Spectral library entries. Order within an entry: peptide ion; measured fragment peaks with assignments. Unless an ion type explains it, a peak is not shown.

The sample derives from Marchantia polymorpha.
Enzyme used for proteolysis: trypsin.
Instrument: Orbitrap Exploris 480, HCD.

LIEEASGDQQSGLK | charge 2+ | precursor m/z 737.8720
129.102 5 [y1-H2O]
130.086 3 [y1-NH3]
131.081 3 [int(AS-CO)]
141.066 1 [int(AS-H2O)]
143.118 2 [int(GL-CO)]
147.112 8 [y1]
159.076 2 [int(AS)]
171.112 1 [int(GL)]
199.180 100 [a2]
201.087 3 [int(EA)]
215.138 5 [int(IE-CO)]
216.098 1 [int(QS)]
227.175 41 [b2]
231.097 6 [int(EE-CO)]
241.081 6 [int(EE-H2O)]
243.133 10 [int(IE)]
257.123 2 [int(QQ)]
259.092 13 [int(EE)]
260.086 1 [int(SGD)]
260.196 3 [y2]
312.118 5 [int(EEA-H2O)]
317.217 8 [y3]
328.223 1 [a3]
330.128 12 [int(EEA)]
338.208 1 [b3-H2O]
356.217 11 [b3]
372.176 6 [int(IEE)]
388.146 3 [int(SGDQ)]
404.249 20 [y4]
443.212 4 [int(IEEA)]
457.264 3 [a4]
459.181 1 [int(DQQS)]
460.228 3 [y9++]
485.260 6 [b4]
495.745 1 [y10++]
514.297 2 [y5-H2O]
515.281 4 [y5-NH3]
528.302 1 [a5]
532.309 7 [y5]
556.299 2 [b5]
625.320 1 [b6-H2O]
642.358 2 [y6-H2O]
660.367 16 [y6]
775.392 8 [y7]
814.405 2 [y8-H2O]
832.414 34 [y8]
901.436 4 [y9-H2O]
902.427 3 [y9-NH3]
919.446 62 [y9]
972.471 4 [y10-H2O]
973.453 2 [y10-NH3]
990.483 40 [y10]
1101.516 6 [y11-H2O]
1119.526 24 [y11]
1230.556 14 [y12-H2O]
1248.567 45 [y12]
1361.652 3 [y13]
ID confidence: 0.99

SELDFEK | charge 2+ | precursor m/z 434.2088
120.081 34 [immonium F]
129.102 17 [y1-H2O]
130.086 13 [y1-NH3]
147.113 26 [y1]
189.087 100 [a2]
199.071 3 [b2-H2O]
201.123 3 [int(LD-CO)]
217.082 46 [b2]
229.118 11 [int(LD)]
235.107 12 [int(DF-CO)]
249.123 6 [int(FE-CO)]
258.144 20 [y2-H2O]
263.102 8 [int(DF)]
276.155 22 [y2]
277.118 10 [int(FE)]
312.155 1 [b3-H2O]
376.186 11 [int(LDF)]
392.145 4 [int(DFE)]
405.213 1 [y3-H2O]
423.223 32 [y3]
505.229 4 [int(ELDF)]
520.240 2 [y4-H2O]
521.225 3 [y4-NH3]
538.250 34 [y4]
633.324 3 [y5-H2O]
651.334 56 [y5]
762.367 6 [y6-H2O]
780.375 8 [y6]
ID confidence: 0.99

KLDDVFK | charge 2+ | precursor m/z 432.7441
120.081 82 [immonium F]
129.102 100 [y1-H2O]
130.086 41 [y1-NH3]
147.113 60 [y1]
214.191 4 [a2]
224.175 3 [b2-H2O]
225.159 4 [b2-NH3]
276.170 5 [y2-H2O]
294.181 46 [y2]
330.129 15 [int(DDV)]
339.202 3 [b3-H2O]
344.144 24 [int(LDD)]
357.213 8 [b3]
393.248 11 [y3]
424.230 12 [precursor-NH3++]
443.212 6 [int(LDDV)]
454.228 3 [b4-H2O]
455.213 14 [b4-NH3]
472.239 7 [b4]
477.200 2 [int(DDVF)]
508.275 10 [y4]
543.314 6 [a5]
554.282 5 [b5-NH3]
571.308 9 [b5]
623.302 30 [y5]
690.380 6 [a6]
718.374 4 [b6]
736.386 46 [y6]
ID confidence: 0.99

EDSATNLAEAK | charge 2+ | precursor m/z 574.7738
129.102 32 [y1-H2O]
130.086 14 [y1-NH3]
131.081 15 [int(SA-CO)]
147.112 36 [y1]
155.081 10 [int(AT-H2O)]
159.076 15 [int(SA)]
173.092 15 [int(AT)]
185.128 6 [int(LA)]
200.139 15 [y2-H2O]
201.087 11 [int(AE)]
201.123 56 [y2-NH3]
203.066 5 [int(DS)]
216.097 20 [int(TN)]
217.082 32 [a2]
218.150 62 [y2]
227.066 41 [b2-H2O]
228.134 12 [int(NL)]
242.113 7 [int(SAT-H2O)]
245.076 31 [b2]
260.124 5 [int(SAT)]
272.123 6 [int(AEA)]
287.135 5 [int(ATN)]
299.171 9 [int(NLA)]
314.098 48 [b3-H2O]
314.171 5 [int(LAE)]
329.181 48 [y3-H2O]
332.107 9 [b3]
347.192 32 [y3]
385.134 15 [b4-H2O]
400.218 20 [y4-H2O]
418.229 60 [y4]
428.213 8 [int(NLAE)]
443.735 6 [y9-H2O++]
486.182 14 [b5-H2O]
531.313 36 [y5]
628.330 8 [y6-NH3]
645.356 60 [y6]
713.307 10 [b7-H2O]
728.393 5 [y7-H2O]
729.379 9 [y7-NH3]
746.403 100 [y7]
799.430 5 [y8-H2O]
817.440 32 [y8]
886.459 5 [y9-H2O]
904.472 47 [y9]
1019.502 12 [y10]
ID confidence: 0.99